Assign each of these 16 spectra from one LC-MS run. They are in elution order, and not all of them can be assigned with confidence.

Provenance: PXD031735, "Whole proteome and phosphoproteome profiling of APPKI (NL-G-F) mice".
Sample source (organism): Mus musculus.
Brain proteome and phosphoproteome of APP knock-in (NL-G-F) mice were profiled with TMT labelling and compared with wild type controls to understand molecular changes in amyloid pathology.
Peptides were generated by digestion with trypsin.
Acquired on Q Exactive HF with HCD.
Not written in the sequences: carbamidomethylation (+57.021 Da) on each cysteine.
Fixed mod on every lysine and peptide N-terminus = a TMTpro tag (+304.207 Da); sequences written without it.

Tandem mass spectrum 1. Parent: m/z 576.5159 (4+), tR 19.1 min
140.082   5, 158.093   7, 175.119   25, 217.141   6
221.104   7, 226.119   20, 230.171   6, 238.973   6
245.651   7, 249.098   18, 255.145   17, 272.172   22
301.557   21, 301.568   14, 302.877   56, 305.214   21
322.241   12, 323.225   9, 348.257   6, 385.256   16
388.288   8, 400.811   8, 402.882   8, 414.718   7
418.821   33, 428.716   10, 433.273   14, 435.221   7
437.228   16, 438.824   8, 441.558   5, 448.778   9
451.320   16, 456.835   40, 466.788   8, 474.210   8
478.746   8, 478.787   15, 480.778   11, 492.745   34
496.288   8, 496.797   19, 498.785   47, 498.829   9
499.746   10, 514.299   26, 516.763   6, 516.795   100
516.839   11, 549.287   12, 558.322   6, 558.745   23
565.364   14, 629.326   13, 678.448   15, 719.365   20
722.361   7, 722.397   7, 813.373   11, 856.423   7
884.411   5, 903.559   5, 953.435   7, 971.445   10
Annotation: 175.119 is y(1), 272.172 is y(2), 385.256 is y(3), 514.299 is y(4), 629.326 is y(5), 433.273 is b(1), 719.365 is b(5), 856.423 is b(6), 428.716 is b(6)²⁺, 492.745 is b(7)²⁺, 549.287 is b(8)²⁺, 158.093 is y(1)-NH3, 255.145 is y(2)-NH3, 496.288 is y(4)-H2O, 813.373 is y(7)-H3PO4, 884.411 is y(8)-H3PO4, 971.445 is y(9)-H3PO4, 305.214 is tag ion
Interpretation: QGGGDHQIHSAS[Phospho]DDEIPR - 95%; QGGGDHQIHS[Phospho]ASDDEIPR - 5%
These differ only in where the modification sits.
Elemental formula: C85[13C]7H145N28[15N]2O37P
Calculated monoisotopic mass: 2302.0300 Da
Mass error: +1.9 ppm
Intensity explained: 29%
Cleavages seen: 10 of 17
Neutral mass: 2302.034 Da

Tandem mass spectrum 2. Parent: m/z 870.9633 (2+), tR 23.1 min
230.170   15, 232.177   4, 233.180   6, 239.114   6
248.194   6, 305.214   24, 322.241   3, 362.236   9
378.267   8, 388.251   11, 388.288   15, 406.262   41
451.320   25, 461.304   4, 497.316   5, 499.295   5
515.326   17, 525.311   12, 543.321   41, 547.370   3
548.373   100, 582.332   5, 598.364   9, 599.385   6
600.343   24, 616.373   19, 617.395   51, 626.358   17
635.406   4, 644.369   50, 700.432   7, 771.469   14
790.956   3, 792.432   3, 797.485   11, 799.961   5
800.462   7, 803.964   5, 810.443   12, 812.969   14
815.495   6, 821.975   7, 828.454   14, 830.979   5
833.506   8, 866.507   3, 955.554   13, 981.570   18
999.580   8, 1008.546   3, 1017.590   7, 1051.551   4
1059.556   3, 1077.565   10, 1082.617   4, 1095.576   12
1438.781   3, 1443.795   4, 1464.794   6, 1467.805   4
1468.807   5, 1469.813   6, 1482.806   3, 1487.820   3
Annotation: 451.320 is y(1), 548.373 is y(2), 635.406 is y(3), 833.506 is y(5), 406.262 is b(1), 543.321 is b(2), 644.369 is b(3), 617.395 is y(3)-H2O, 815.495 is y(5)-H2O, 999.580 is y(7)-H3PO4, 525.311 is b(2)-H2O, 626.358 is b(3)-H2O, 810.443 is b(5)-H3PO4, 1008.546 is b(7)-H3PO4, 1095.576 is b(8)-H3PO4, 378.267 is a(1), 515.326 is a(2), 616.373 is a(3), 821.975 is precursor-H3PO4²⁺, 239.114 is HT internal, 305.214 is tag ion
Interpretation: THTPS[Phospho]PTSPK - 60%; THTPSPT[Phospho]SPK - 20%; THTPSPTS[Phospho]PK - 15%
These differ only in where the modification sits.
Taxon: Mus musculus
Neutral mass: 1739.912 Da

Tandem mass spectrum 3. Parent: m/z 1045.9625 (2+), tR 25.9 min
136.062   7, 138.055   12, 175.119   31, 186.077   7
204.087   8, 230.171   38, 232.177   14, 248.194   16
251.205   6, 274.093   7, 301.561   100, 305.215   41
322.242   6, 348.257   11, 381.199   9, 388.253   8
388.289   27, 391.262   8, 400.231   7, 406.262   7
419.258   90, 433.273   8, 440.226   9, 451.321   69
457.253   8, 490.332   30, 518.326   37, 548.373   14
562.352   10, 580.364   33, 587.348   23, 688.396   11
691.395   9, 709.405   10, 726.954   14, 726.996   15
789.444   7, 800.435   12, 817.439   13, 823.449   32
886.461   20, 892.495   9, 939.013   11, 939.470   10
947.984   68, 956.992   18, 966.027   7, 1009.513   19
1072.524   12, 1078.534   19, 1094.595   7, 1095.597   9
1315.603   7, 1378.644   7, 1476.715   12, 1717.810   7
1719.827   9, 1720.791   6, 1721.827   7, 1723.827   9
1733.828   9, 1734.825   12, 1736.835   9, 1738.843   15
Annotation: 451.321 is y(1), 580.364 is y(2), 709.405 is y(3), 823.449 is y(4), 1009.513 is y(6), 419.258 is b(1), 518.326 is b(2), 562.352 is y(2)-H2O, 691.395 is y(3)-H2O, 1078.534 is y(7)-H3PO4, 587.348 is b(3)-H3PO4, 688.396 is b(4)-H3PO4, 817.439 is b(5)-H3PO4, 391.262 is a(1), 490.332 is a(2), 305.215 is tag ion
Interpretation: NVS[Phospho]TES[Phospho]GENEEK - 80%; NVST[Phospho]ES[Phospho]GENEEK - 20%
These differ only in where the modification sits.
Taxon: Mus musculus
Neutral mass: 2089.910 Da

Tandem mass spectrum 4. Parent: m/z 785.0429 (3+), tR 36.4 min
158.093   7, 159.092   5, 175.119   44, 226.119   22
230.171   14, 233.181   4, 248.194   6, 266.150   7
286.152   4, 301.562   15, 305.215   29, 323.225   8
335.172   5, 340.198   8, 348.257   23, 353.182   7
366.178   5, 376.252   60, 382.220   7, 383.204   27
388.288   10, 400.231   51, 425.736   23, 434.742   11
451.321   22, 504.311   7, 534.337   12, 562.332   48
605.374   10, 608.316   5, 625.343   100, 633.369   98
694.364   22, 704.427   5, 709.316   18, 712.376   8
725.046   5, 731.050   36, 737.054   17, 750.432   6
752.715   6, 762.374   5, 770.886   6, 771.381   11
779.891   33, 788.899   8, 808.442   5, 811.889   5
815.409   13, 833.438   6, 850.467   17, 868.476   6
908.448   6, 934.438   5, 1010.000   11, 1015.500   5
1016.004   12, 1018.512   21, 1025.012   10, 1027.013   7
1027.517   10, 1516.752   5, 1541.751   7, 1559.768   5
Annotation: 175.119 is y(1), 400.231 is y(3), 625.343 is y(5), 376.252 is b(1), 562.332 is b(2), 633.369 is b(3), 158.093 is y(1)-NH3, 286.152 is y(2)-NH3, 382.220 is y(3)-H2O, 383.204 is y(3)-NH3, 608.316 is y(5)-NH3, 694.364 is y(6)-H3PO4, 850.467 is y(7)-H3PO4, 425.736 is y(7)-H3PO4²⁺, 811.889 is y(15)-H3PO4²⁺, 348.257 is a(1), 534.337 is a(2), 605.374 is a(3), 226.119 is PQ internal, 266.150 is APP internal, 353.182 is PPAS internal, 159.092 is Imm-W, 305.215 is tag ion
Interpretation: AWAPPASSM[Oxidation]ADRS[Phospho]PQPQR - 55%; AWAPPAS[Phospho]SM[Oxidation]ADRSPQPQR - 25%; AWAPPASS[Phospho]M[Oxidation]ADRSPQPQR - 15%
These differ only in where the modification sits.
Taxon: Mus musculus
Neutral mass: 2352.107 Da

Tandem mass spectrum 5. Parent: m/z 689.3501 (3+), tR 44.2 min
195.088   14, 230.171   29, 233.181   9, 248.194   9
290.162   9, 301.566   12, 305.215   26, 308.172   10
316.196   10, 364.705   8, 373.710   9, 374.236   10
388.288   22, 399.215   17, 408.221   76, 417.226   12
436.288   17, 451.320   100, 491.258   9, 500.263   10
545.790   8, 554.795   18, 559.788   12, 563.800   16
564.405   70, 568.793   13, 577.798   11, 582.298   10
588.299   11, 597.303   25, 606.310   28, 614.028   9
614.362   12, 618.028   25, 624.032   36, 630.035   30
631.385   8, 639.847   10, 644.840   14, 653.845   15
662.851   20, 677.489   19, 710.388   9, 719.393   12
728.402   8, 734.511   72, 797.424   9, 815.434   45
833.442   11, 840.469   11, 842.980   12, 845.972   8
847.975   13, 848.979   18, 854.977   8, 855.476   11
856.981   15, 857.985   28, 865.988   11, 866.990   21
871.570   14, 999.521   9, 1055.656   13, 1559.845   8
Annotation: 451.320 is y(1), 564.405 is y(2), 677.489 is y(3), 734.511 is y(4), 871.570 is y(5), 436.288 is y(5)²⁺, 373.710 is b(4)-H3PO4²⁺, 833.442 is b(5)-H3PO4, 417.226 is b(5)-H3PO4²⁺, 308.172 is HGL internal, 305.215 is tag ion
Interpretation: S[Phospho]RESSPS[Phospho]HGLLK - 80%; SRES[Phospho]SPS[Phospho]HGLLK - 10%; S[Phospho]RESS[Phospho]PSHGLLK - 5%
These differ only in where the modification sits.
Taxon: Mus musculus
Neutral mass: 2065.028 Da

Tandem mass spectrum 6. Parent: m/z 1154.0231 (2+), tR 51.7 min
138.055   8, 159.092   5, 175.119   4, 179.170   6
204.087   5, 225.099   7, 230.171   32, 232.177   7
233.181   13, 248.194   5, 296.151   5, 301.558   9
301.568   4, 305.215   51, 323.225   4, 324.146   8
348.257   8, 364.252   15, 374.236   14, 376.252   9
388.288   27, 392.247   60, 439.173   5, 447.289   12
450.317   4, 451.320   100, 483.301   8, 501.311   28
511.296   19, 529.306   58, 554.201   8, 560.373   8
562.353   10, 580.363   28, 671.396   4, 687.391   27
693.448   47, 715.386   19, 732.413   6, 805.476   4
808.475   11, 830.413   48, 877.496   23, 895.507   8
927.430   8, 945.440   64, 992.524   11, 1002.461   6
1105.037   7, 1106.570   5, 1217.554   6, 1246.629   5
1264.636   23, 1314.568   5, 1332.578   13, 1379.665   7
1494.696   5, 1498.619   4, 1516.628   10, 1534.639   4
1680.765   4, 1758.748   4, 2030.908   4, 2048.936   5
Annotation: 451.320 is y(1), 580.363 is y(2), 693.448 is y(3), 808.475 is y(4), 392.247 is b(1), 529.306 is b(2), 715.386 is b(3), 830.413 is b(4), 945.440 is b(5), 1002.461 is b(6), 1217.554 is b(8), 1332.578 is b(9), 562.353 is y(2)-H2O, 877.496 is y(5)-H3PO4, 992.524 is y(6)-H3PO4, 1106.570 is y(7)-H3PO4, 1264.636 is y(9)-H3PO4, 1379.665 is y(10)-H3PO4, 1494.696 is y(11)-H3PO4, 1680.765 is y(12)-H3PO4, 511.296 is b(2)-H2O, 927.430 is b(5)-H2O, 1314.568 is b(9)-H2O, 1516.628 is b(11)-H3PO4, 1758.748 is b(13)-H3PO4, 364.252 is a(1), 501.311 is a(2), 687.391 is a(3), 1105.037 is precursor-H3PO4²⁺, 296.151 is HW-CO internal, 324.146 is HW internal, 439.173 is HWD internal, 554.201 is HWDD internal, 159.092 is Imm-W, 305.215 is tag ion
Interpretation: SHWDDGTNDS[Phospho]DLEK - 99%
Elemental formula: C82[13C]14H146N21[15N]4O38P
Calculated monoisotopic mass: 2306.0349 Da
Mass error: -1.4 ppm
Intensity explained: 76%
Cleavages seen: 12 of 13
Taxon: Mus musculus
Neutral mass: 2306.032 Da

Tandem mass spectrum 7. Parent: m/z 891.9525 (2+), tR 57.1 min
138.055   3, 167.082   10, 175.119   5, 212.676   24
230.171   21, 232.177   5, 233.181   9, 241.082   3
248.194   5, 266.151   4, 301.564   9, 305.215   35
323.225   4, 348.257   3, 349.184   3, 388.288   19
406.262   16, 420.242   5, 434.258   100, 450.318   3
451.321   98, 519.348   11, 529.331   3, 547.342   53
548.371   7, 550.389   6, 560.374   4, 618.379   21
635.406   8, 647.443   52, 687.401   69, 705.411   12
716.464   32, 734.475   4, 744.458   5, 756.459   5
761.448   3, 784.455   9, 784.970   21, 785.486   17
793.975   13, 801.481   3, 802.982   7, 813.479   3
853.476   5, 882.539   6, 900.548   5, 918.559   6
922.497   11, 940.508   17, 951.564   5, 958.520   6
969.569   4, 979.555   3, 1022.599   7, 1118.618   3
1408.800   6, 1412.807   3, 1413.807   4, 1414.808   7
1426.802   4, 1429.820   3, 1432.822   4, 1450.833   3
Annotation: 451.321 is y(1), 550.389 is y(2), 647.443 is y(3), 434.258 is b(1), 547.342 is b(2), 618.379 is b(3), 716.464 is y(4)-H3PO4, 900.548 is y(6)-H3PO4, 529.331 is b(2)-H2O, 687.401 is b(4)-H3PO4, 784.455 is b(5)-H3PO4, 406.262 is a(1), 519.348 is a(2), 305.215 is tag ion
Interpretation: EIAS[Phospho]PSS[Phospho]PVK - 65%; EIAS[Phospho]PS[Phospho]SPVK - 25%; EIASPS[Phospho]S[Phospho]PVK - 5%
These differ only in where the modification sits.
Taxon: Mus musculus
Neutral mass: 1781.890 Da

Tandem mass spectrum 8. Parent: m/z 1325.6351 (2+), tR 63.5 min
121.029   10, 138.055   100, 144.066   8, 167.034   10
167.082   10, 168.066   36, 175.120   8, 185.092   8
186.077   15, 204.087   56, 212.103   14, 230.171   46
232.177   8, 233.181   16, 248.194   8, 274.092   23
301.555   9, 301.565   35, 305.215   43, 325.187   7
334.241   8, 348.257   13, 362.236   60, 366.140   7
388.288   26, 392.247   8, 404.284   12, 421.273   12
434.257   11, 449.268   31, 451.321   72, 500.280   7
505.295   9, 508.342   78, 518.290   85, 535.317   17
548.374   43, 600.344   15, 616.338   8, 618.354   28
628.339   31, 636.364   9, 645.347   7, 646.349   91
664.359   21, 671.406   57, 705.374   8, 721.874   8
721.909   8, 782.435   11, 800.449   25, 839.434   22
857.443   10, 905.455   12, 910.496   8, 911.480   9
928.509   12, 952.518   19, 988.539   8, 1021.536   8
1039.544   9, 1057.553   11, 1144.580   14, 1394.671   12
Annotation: 451.321 is y(1), 508.342 is y(2), 671.406 is y(3), 800.449 is y(4), 928.509 is y(5), 1057.553 is y(6), 1144.580 is y(7), 1394.671 is y(9), 362.236 is b(1), 449.268 is b(2), 664.359 is b(4), 988.539 is b(7), 782.435 is y(4)-H2O, 910.496 is y(5)-H2O, 911.480 is y(5)-NH3, 1039.544 is y(6)-H2O, 518.290 is b(3)-H2O, 646.349 is b(4)-H2O, 857.443 is b(6)-H2O, 334.241 is a(1), 421.273 is a(2), 636.364 is a(4), 212.103 is PN internal, 325.187 is PNL internal, 305.215 is tag ion
Interpretation: GSSQPNLS[Phospho]TSYSEQEYGK - 70%; GSSQPNLST[Phospho]SYSEQEYGK - 25%
These differ only in where the modification sits.
Taxon: Mus musculus
Neutral mass: 2649.256 Da

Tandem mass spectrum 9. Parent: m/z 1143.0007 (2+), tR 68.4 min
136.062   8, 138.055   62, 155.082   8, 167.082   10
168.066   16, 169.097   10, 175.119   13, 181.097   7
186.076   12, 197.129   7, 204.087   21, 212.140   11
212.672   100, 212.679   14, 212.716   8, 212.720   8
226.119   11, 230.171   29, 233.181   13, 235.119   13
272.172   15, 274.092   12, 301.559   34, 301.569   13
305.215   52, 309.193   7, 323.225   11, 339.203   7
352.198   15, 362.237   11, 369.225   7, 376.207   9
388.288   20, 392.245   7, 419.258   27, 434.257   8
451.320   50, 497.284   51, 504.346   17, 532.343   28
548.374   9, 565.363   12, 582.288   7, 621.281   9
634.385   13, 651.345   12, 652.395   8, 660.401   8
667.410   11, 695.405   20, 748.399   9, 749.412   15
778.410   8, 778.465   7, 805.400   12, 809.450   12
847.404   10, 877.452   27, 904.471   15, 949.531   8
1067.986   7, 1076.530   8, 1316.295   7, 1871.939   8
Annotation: 451.320 is y(1), 565.363 is y(2), 362.237 is b(1), 419.258 is b(2), 532.343 is b(3), 695.405 is b(4), 809.450 is b(5), 634.385 is y(3)-H3PO4, 749.412 is y(4)-H3PO4, 949.531 is y(6)-H3PO4, 504.346 is a(3), 667.410 is a(4), 305.215 is tag ion
Interpretation: GGLYNS[Phospho]M[Oxidation]DSLDS[Phospho]NK - 75%; GGLYNS[Phospho]M[Oxidation]DS[Phospho]LDSNK - 15%
These differ only in where the modification sits.
Taxon: Mus musculus
Neutral mass: 2283.987 Da

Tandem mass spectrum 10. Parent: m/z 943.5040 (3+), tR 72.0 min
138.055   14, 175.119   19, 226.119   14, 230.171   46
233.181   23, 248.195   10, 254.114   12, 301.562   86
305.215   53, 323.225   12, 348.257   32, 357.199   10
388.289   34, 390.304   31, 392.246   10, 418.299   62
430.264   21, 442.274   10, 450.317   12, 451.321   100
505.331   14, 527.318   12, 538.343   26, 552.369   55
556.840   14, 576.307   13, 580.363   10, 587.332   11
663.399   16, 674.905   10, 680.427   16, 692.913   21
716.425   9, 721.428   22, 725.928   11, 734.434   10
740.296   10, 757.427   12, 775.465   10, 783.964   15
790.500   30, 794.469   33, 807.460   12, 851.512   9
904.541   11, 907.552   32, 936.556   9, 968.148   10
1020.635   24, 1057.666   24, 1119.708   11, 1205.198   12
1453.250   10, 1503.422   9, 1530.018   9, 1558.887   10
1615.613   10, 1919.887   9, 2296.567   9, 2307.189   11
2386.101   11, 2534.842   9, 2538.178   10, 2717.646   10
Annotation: 451.321 is y(1), 552.369 is y(2), 680.427 is y(3), 794.469 is y(4), 907.552 is y(5), 1020.635 is y(6), 1119.708 is y(7), 418.299 is b(1), 505.331 is b(2), 663.399 is y(3)-NH3, 587.332 is b(5)-H3PO4²⁺, 390.304 is a(1), 305.215 is tag ion
Interpretation: ISS[Phospho]KS[Phospho]PGHM[Oxidation]VILNQTK - 95%
Elemental formula: C99[13C]21H207N25[15N]6O39P2S
Calculated monoisotopic mass: 2827.4890 Da
Mass error: +0.4 ppm
Intensity explained: 36%
Cleavages seen: 9 of 15
Taxon: Mus musculus
Neutral mass: 2827.490 Da

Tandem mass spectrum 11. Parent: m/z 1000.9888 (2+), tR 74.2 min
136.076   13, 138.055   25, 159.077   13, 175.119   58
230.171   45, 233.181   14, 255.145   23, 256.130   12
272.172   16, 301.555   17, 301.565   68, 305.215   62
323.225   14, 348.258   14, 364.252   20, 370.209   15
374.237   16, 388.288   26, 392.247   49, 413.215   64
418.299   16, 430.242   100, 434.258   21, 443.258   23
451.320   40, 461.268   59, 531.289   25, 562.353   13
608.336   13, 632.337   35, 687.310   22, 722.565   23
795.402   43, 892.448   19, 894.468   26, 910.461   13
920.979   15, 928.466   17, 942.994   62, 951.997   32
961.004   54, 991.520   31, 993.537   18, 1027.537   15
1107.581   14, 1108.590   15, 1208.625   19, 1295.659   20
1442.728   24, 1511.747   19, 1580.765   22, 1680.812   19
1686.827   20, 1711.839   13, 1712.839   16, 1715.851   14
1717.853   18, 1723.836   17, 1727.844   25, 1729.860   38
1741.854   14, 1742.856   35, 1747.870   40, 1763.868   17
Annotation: 175.119 is y(1), 430.242 is y(4), 531.289 is y(5), 632.337 is y(6), 795.402 is y(7), 894.468 is y(8), 993.537 is y(9), 1107.581 is y(10), 1208.625 is y(11), 1295.659 is y(12), 1442.728 is y(13), 392.247 is b(1), 413.215 is y(4)-NH3, 1511.747 is y(14)-H3PO4, 461.268 is b(2)-H3PO4, 608.336 is b(3)-H3PO4, 910.461 is b(6)-H3PO4, 1108.590 is b(8)-H3PO4, 364.252 is a(1), 951.997 is precursor-H3PO4²⁺, 256.130 is TPG internal, 136.076 is Imm-Y, 305.215 is tag ion
Interpretation: SS[Phospho]FSTNVVYTTPGTR - 95%
Elemental formula: C78[13C]7H135N20[15N]2O31P
Calculated monoisotopic mass: 1999.9577 Da
Mass error: +2.7 ppm
Intensity explained: 43%
Cleavages seen: 12 of 14
Taxon: Mus musculus
Neutral mass: 1999.963 Da

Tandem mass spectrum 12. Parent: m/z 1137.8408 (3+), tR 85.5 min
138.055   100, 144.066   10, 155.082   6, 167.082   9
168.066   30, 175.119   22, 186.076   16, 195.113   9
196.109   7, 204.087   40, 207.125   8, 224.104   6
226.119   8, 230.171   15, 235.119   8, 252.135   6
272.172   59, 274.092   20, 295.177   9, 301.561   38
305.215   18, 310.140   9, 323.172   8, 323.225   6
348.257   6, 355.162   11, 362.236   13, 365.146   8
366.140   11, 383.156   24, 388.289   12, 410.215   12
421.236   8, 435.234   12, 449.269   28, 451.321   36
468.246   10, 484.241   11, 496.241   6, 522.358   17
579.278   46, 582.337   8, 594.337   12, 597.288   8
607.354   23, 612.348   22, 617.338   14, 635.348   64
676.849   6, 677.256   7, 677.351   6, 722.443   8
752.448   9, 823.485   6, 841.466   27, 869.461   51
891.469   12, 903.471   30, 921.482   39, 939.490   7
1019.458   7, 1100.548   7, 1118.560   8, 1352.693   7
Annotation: 175.119 is y(1), 272.172 is y(2), 1019.458 is y(9), 362.236 is b(1), 449.269 is b(2), 635.348 is b(3), 869.461 is b(5), 435.234 is b(5)²⁺, 1352.693 is b(10), 676.849 is b(10)²⁺, 612.348 is y(6)-H3PO4, 921.482 is y(9)-H3PO4, 617.338 is b(3)-H2O, 607.354 is a(3), 841.466 is a(5), 310.140 is PPD internal, 484.241 is PTGLD internal, 305.215 is tag ion, 677.351 is b(10)²⁺ 13C
Interpretation: GSWPHPTGLDGGSGETQEAGS[Phospho]PPDLASS[Phospho]PR - 60%; GSWPHPTGLDGGSGETQEAGS[Phospho]PPDLAS[Phospho]SPR - 10%; GSWPHPTGLDGGS[Phospho]GETQEAGSPPDLASS[Phospho]PR - 10%; GSWPHPTGLDGGSGET[Phospho]QEAGSPPDLASS[Phospho]PR - 5%; something else - 15%
These differ only in where the modification sits.
Taxon: Mus musculus
Neutral mass: 3410.501 Da

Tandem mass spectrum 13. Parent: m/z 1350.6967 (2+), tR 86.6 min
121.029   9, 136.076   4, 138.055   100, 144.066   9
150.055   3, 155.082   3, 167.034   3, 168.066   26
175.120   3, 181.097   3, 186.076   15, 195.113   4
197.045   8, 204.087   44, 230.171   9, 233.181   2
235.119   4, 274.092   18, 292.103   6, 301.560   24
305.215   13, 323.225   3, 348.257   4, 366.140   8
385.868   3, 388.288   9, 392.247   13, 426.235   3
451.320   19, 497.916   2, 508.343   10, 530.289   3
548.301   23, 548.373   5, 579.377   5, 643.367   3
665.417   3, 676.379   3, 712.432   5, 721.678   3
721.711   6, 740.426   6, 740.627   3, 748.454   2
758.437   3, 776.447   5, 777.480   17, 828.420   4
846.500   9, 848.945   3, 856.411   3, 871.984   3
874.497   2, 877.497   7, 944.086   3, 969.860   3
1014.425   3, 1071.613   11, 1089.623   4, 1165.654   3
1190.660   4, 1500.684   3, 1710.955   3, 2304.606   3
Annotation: 451.320 is y(1), 508.343 is y(2), 579.377 is y(3), 777.480 is y(5), 392.247 is b(1), 856.411 is b(5), 846.500 is y(6)-H3PO4, 1071.613 is y(8)-H3PO4, 548.301 is b(3)-H3PO4, 758.437 is b(5)-H3PO4, 828.420 is a(5), 426.235 is PTVQ internal, 676.379 is PTVQLH internal, 305.215 is tag ion
Interpretation: SSS[Phospho]PLPTVQLHPQS[Phospho]PTAGK - 65%; SSSPLPT[Phospho]VQLHPQS[Phospho]PTAGK - 10%; SS[Phospho]SPLPTVQLHPQS[Phospho]PTAGK - 10%; SSS[Phospho]PLPT[Phospho]VQLHPQSPTAGK - 5%
These differ only in where the modification sits.
Taxon: Mus musculus
Neutral mass: 2699.379 Da

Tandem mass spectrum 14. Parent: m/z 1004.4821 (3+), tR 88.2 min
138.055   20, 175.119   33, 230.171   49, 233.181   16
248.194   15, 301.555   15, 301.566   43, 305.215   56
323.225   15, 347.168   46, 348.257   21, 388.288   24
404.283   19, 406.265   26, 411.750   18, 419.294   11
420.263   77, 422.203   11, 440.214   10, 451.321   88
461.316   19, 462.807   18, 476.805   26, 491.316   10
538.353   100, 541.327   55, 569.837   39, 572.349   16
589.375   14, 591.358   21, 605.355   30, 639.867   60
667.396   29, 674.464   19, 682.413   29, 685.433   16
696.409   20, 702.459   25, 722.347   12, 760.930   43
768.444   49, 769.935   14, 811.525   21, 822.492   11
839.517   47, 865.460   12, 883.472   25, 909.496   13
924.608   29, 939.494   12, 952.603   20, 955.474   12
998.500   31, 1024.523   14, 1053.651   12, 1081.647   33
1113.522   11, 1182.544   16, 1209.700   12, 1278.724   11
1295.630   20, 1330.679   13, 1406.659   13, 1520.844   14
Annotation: 451.321 is y(1), 538.353 is y(2), 667.396 is y(3), 768.444 is y(4), 883.472 is y(5), 998.500 is y(6), 1113.522 is y(7), 461.316 is b(1), 589.375 is b(2), 702.459 is b(3), 839.517 is b(4), 420.263 is b(4)²⁺, 952.603 is b(5), 476.805 is b(5)²⁺, 1081.647 is b(6), 541.327 is b(6)²⁺, 569.837 is b(7)²⁺, 1209.700 is b(8), 605.355 is b(8)²⁺, 865.460 is y(5)-H2O, 1182.544 is y(8)-H3PO4, 1295.630 is y(9)-H3PO4, 572.349 is b(2)-NH3, 685.433 is b(3)-NH3, 822.492 is b(4)-NH3, 411.750 is b(4)-NH3²⁺, 1278.724 is b(9)-H3PO4, 639.867 is b(9)-H3PO4²⁺, 696.409 is b(10)-H3PO4²⁺, 1520.844 is b(11)-H3PO4, 760.930 is b(11)-H3PO4²⁺, 674.464 is a(3), 811.525 is a(4), 924.608 is a(5), 1053.651 is a(6), 305.215 is tag ion
Interpretation: RQLHIEGAS[Phospho]LELS[Phospho]DDDTESK - 99%
Elemental formula: C108[13C]14H203N29[15N]4O50P2
Calculated monoisotopic mass: 3010.4183 Da
Mass error: +2.1 ppm
Intensity explained: 67%
Cleavages seen: 15 of 19
Taxon: Mus musculus
Neutral mass: 3010.424 Da

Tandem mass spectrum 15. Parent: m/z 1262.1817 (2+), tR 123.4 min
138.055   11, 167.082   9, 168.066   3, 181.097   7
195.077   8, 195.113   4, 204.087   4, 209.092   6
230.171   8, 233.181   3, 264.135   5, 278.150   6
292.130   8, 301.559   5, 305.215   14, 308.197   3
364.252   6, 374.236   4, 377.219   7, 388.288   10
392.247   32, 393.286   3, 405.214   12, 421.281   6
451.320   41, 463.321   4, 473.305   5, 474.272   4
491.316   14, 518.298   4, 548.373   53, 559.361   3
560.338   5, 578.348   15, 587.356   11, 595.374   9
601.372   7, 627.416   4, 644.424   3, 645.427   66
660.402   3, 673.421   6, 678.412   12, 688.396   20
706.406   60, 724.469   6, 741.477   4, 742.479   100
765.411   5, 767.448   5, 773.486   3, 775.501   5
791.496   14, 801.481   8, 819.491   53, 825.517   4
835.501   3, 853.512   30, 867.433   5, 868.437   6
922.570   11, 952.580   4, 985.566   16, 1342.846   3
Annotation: 451.320 is y(1), 548.373 is y(2), 645.427 is y(3), 742.479 is y(4), 392.247 is b(1), 491.316 is b(2), 578.348 is b(3), 706.406 is b(4), 819.491 is b(5), 627.416 is y(3)-H2O, 724.469 is y(4)-H2O, 825.517 is y(5)-H3PO4, 922.570 is y(6)-H3PO4, 1342.846 is y(10)-H3PO4, 473.305 is b(2)-H2O, 560.338 is b(3)-H2O, 688.396 is b(4)-H2O, 801.481 is b(5)-H2O, 985.566 is b(7)-H3PO4, 364.252 is a(1), 463.321 is a(2), 678.412 is a(4), 791.496 is a(5), 195.113 is PP internal, 308.197 is PPL internal, 421.281 is PPLL internal, 305.215 is tag ion
Interpretation: SVSQLPS[Phospho]PPLLPT[Phospho]PPPK - 99%
Elemental formula: C98[13C]14H187N21[15N]4O35P2
Calculated monoisotopic mass: 2522.3448 Da
Mass error: +1.6 ppm
Intensity explained: 71%
Cleavages seen: 9 of 16
Taxon: Mus musculus
Neutral mass: 2522.349 Da

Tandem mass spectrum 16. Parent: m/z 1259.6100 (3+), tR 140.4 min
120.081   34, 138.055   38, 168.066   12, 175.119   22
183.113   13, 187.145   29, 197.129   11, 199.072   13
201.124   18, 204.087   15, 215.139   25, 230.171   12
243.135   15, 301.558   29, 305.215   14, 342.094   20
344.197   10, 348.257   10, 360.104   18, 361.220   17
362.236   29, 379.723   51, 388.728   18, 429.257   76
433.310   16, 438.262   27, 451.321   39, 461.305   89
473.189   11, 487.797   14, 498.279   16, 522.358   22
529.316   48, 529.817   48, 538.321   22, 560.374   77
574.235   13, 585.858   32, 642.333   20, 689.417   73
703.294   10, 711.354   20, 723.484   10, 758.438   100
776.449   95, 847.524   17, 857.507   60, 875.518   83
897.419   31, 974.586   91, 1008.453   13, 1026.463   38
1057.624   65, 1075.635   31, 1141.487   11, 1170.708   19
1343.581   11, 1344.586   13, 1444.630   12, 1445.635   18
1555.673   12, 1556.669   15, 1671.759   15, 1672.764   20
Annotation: 175.119 is y(1), 361.220 is y(3), 498.279 is y(4), 642.333 is y(6), 362.236 is b(1), 461.305 is b(2), 560.374 is b(3), 689.417 is b(4), 776.449 is b(5), 875.518 is b(6), 974.586 is b(7), 1075.635 is b(8), 344.197 is y(3)-NH3, 711.354 is y(7)-H3PO4, 897.419 is y(9)-H3PO4, 1026.463 is y(10)-H3PO4, 1141.487 is y(11)-H3PO4, 1343.581 is y(13)-H3PO4, 1444.630 is y(14)-H3PO4, 1671.759 is y(16)-H3PO4, 758.438 is b(5)-H2O, 857.507 is b(6)-H2O, 1057.624 is b(8)-H2O, 1170.708 is b(9)-H2O, 433.310 is a(2), 847.524 is a(6), 183.113 is VT-H2O internal, 187.145 is TI-CO internal, 197.129 is TI-H2O internal, 201.124 is VT internal, 215.139 is TI internal, 243.135 is IE internal, 342.094 is EDD-H2O internal, 360.104 is EDD internal, 473.189 is IEDD internal, 120.081 is Imm-F, 305.215 is tag ion, 1344.586 is y(13)-H3PO4 13C, 1445.635 is y(14)-H3PO4 13C, 1672.764 is y(16)-H3PO4 13C
Interpretation: GVVESVVTIEDDFITVVQTTTDEGES[Phospho]GSHSVR - 95%; GVVESVVTIEDDFITVVQTTTDEGESGS[Phospho]HSVR - 5%
These differ only in where the modification sits.
Elemental formula: C151[13C]7H256N39[15N]2O63P
Calculated monoisotopic mass: 3775.8002 Da
Mass error: +2.1 ppm
Intensity explained: 69%
Cleavages seen: 12 of 31
Taxon: Mus musculus
Neutral mass: 3775.808 Da